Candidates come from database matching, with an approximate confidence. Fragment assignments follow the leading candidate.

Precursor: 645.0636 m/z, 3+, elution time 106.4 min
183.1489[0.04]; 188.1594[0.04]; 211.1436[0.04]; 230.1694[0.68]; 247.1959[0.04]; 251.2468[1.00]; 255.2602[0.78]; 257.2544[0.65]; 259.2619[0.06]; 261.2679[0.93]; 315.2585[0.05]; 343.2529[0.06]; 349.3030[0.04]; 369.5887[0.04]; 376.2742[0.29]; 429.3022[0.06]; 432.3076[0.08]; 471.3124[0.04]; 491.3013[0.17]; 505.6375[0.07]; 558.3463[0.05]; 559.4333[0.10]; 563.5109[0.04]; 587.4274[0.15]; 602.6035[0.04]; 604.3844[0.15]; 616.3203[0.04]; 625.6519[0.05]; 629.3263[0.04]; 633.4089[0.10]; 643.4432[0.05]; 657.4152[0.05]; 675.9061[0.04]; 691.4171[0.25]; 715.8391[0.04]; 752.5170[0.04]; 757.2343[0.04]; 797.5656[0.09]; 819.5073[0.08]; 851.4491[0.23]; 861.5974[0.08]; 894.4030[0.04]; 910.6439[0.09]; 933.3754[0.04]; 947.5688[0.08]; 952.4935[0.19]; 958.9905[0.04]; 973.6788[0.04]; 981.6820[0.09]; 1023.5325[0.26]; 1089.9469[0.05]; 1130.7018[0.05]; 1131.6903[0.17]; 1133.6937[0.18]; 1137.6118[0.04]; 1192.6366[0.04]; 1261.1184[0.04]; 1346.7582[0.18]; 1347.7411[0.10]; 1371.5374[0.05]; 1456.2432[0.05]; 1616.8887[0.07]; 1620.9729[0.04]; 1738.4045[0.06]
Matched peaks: y1 +K[TMT6plex] (376.2742); y2 +D (491.3013); y3 +L (604.3844); y4 +S (691.4171); y5 +C[Carbamidomethyl] (851.4491); y6 +T (952.4935); y7 +A (1023.5325); y10 +PLI (1346.7582); b1 +[TMT6plex]-K[TMT6plex] (587.4274); b3 +PL (797.5656); b4 +I (910.6439); b5 +A (981.6820); a1 (559.4333); whole tag (230.1694)
Best candidate: [TMT6plex]-K[TMT6plex]PLIATC[Carbamidomethyl]SLDK[TMT6plex]
Estimated confidence: secure, 99%
Modifications: a TMT 6/10/11-plex tag on the N-terminus, a TMT 6/10/11-plex tag on K1, carbamidomethylation on C7 and a TMT 6/10/11-plex tag on K11
Calculated mass: 1932.1687 Da
Intensity explained: 33%
Bonds covered: 9 of 10
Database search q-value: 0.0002
Residues the ladder does not order: P2-L3

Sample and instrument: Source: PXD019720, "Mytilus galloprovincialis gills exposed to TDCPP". The sample was taken from Mytilus galloprovincialis. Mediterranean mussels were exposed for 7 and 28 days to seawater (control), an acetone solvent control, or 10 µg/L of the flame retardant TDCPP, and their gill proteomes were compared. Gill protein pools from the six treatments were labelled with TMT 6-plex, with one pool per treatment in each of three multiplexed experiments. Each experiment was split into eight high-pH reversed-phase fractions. Sample details: run type: fraction series; material: gills; mixed conditions: control, solvent control (acetone) and TDCPP 10 µg/L at 7 and 28 days; extract: high pH reversed-phase peptide fraction; fraction: fraction 7. The digest was prepared with trypsin. The experiment used LTQ Orbitrap Elite as its mass spectrometer.